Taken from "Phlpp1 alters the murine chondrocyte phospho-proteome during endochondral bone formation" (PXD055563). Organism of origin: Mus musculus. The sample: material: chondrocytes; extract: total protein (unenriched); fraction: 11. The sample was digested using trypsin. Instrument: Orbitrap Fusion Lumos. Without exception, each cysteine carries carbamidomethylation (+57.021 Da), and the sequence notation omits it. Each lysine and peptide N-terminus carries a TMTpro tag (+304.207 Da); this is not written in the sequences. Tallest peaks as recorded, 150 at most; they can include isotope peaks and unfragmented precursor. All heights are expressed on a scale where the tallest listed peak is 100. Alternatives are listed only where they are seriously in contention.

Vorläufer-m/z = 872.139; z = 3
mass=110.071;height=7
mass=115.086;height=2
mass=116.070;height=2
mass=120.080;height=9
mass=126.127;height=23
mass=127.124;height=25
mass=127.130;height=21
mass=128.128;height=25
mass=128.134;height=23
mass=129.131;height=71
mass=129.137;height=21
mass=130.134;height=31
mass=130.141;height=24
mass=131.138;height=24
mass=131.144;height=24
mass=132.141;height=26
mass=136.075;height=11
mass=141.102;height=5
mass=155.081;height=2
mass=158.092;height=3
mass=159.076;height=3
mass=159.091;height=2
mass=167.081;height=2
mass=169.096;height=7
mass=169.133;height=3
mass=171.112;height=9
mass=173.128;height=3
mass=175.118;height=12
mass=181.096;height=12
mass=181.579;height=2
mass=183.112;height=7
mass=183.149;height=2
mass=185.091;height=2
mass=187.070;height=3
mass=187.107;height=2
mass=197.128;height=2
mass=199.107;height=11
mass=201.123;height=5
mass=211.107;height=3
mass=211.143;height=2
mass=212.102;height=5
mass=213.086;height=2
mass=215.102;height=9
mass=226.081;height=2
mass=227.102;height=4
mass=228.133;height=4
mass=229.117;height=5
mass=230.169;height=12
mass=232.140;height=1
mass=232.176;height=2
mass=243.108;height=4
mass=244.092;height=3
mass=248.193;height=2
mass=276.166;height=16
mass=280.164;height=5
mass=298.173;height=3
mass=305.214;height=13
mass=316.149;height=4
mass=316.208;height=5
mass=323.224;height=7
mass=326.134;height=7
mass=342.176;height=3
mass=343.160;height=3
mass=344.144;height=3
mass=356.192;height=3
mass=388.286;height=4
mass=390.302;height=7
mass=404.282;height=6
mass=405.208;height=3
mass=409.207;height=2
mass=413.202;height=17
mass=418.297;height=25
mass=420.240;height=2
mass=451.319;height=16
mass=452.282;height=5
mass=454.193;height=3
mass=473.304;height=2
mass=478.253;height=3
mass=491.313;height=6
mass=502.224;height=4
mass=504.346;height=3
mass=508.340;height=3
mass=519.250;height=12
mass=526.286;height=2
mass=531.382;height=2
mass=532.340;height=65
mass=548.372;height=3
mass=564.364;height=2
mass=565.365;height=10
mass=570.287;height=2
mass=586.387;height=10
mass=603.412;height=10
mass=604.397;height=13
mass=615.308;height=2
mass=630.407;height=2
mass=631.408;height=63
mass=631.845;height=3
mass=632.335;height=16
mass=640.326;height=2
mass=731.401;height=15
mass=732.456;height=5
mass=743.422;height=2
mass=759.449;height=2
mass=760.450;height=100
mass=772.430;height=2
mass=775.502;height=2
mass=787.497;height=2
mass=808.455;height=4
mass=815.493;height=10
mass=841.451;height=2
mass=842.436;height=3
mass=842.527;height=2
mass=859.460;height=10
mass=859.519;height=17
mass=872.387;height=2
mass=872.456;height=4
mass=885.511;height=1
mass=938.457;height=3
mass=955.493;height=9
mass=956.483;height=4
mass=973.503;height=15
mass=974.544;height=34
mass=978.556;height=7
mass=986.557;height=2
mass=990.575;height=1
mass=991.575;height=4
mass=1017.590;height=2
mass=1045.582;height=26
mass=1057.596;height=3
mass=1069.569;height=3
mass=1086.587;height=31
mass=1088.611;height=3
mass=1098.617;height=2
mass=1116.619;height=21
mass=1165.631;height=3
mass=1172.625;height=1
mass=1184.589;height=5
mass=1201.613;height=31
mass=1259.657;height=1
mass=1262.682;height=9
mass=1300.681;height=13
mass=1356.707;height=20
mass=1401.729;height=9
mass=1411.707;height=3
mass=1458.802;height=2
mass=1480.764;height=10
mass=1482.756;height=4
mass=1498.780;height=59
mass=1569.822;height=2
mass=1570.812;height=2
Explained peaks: 175.118 (y1 +R), 276.166 (y2 +T), 405.208 (y3 +E), 519.250 (y4 +N), 632.335 (y5 +L), 731.401 (y6 +V), 859.460 (y7 +Q), 973.503 (y8 +N), 1086.587 (y9 +L), 1201.613 (y10 +D), 1300.681 (y11 +V), 1401.729 (y12 +T), 1498.780 (y13 +P), 1569.822 (y14 +A), 418.297 (b1 +L), 532.340 (b2 +N), 631.408 (b3 +V), 760.450 (b4 +E), 859.519 (b5 +V), 974.544 (b6 +D), 1045.582 (b7 +A), 1116.619 (b8 +A), 158.092 (y1-NH3), 502.224 (y4-NH3), 615.308 (y5-NH3), 841.451 (y7-H2O), 842.436 (y7-NH3), 955.493 (y8-H2O), 956.483 (y8-NH3), 478.253 (y8-H2O++), 1069.569 (y9-NH3), 1184.589 (y10-NH3), 1480.764 (y13-H2O), 743.422 (b4-NH3), 1098.617 (b8-H2O), 390.302 (a1), 504.346 (a2), 603.412 (a3), 732.456 (a4), 1017.590 (a7), 141.102 (AP-CO internal), 159.076 (DA-CO internal), 169.096 (AP internal), 171.112 (PT-CO internal), 173.128 (TV-CO internal), 181.096 (PT-H2O internal), 183.112 (TV-H2O internal), 187.070 (DA internal), 187.107 (VD-CO internal), 199.107 (PT internal), 201.123 (TV internal), 211.107 (VE-H2O internal), 215.102 (VD internal), 226.081 (NE-H2O internal), 228.133 (LN internal), 229.117 (VE internal), 243.108 (NQ internal), 244.092 (NE internal), 280.164 (PTV-H2O internal), 298.173 (PTV internal), 316.149 (TVD internal), 326.134 (EVD-H2O internal), 342.176 (NQV internal), 343.160 (NVE internal), 344.144 (EVD internal), 356.192 (LNQ internal), 413.202 (PTVD internal), 526.286 (PTVDL internal), 640.326 (PTVDLN internal), 305.214 (tag ion), 126.127 (reporter), 127.124 (reporter), 127.130 (reporter), 128.128 (reporter), 128.134 (reporter), 129.131 (reporter), 129.137 (reporter), 130.134 (reporter), 130.141 (reporter), 131.138 (reporter), 131.144 (reporter), 132.141 (reporter), 1570.812 (y14 13C)
Call: LNVEVDAAPTVDLNQVLNETR
Match probability: 0.99
Modified residues: only the fixed ones
Molecular formula: C106[13C]7H189N29[15N]2O39
Calculated monoisotopic mass: 2613.3934 Da
Backbone bonds with an ion: 20 of 20
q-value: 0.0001
Residues whose order the peaks leave open: none